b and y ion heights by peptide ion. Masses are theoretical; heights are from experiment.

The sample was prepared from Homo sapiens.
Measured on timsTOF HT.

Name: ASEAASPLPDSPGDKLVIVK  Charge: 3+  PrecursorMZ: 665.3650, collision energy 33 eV
359.156  625 "b4"
739.435  999 "y14++"
782.951  930 "y15++"
818.469  565 "y16++"
918.509  747 "y18++"
1170.673  756 "y11"

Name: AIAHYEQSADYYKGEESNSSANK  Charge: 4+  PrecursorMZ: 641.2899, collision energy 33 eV
261.156  269 "y2"
506.257  405 "y5"
556.288  189 "b5"
620.300  405 "y6"
685.330  204 "b6"
738.834  405 "y13++"
796.347  182 "y14++"
799.368  307 "b14++"
813.389  235 "b7"
875.382  999 "y16++"
900.421  257 "b8"
928.410  295 "b16++"
965.417  216 "y9"
971.458  458 "b9"
1022.438  170 "y10"
1086.485  367 "b10"

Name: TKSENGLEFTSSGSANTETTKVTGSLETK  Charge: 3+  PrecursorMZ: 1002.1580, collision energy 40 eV
230.150  628 "b2"
248.160  654 "y2"
446.225  427 "b4"
481.779  195 "y9++"
647.348  628 "y12++"
697.872  873 "y13++"
730.373  565 "b7"
735.388  270 "y7"
834.457  421 "y8"
859.416  220 "b8"
862.439  698 "y17++"
905.955  289 "y18++"
949.471  352 "y19++"
1006.484  659 "b9"
1063.599  308 "y10"
1073.529  509 "y21++"
1138.050  999 "y22++"
1258.093  578 "b25++"
1344.646  352 "y26++"
1379.157  408 "b27++"

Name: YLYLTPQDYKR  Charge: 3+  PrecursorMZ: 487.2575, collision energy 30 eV
277.155  293 "b2"
355.185  726 "y5++"
403.711  839 "y6++"
454.235  999 "y7++"
466.277  539 "y3"
581.304  226 "y4"
592.309  826 "y9++"
709.363  866 "y5"
806.416  413 "y6"
907.463  253 "y7"
1020.547  293 "y8"

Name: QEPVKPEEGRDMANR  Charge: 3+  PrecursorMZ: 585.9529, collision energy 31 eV
289.162  999 "y2"
360.199  556 "y3"
491.239  337 "y4"
539.241  965 "y9++"
587.767  735 "y10++"
651.815  455 "y11++"
701.349  365 "y12++"
749.875  657 "y13++"
819.389  303 "y7"

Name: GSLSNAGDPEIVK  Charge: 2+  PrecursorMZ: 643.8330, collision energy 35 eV
345.177  823 "b4"
530.257  999 "b6"
585.361  275 "y5"
700.388  534 "y6"
702.305  503 "b8"
757.409  831 "y7"
828.446  252 "y8"
928.401  526 "b10"
942.489  351 "y9"
1029.521  427 "y10"
1041.485  640 "b11"
1140.553  442 "b12"

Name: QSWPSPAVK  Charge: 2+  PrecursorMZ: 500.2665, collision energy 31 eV
246.181  330 "y2"
317.218  259 "y3"
402.177  300 "b3"
414.271  706 "y4"
501.303  222 "y5"
598.356  999 "y6"
784.435  601 "y7"
853.420  188 "b8"
871.467  225 "y8"

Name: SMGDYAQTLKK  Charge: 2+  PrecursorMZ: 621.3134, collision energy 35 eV
391.128  639 "b4"
489.340  999 "y4"
688.435  864 "y6"
851.499  945 "y7"
1023.547  324 "y9"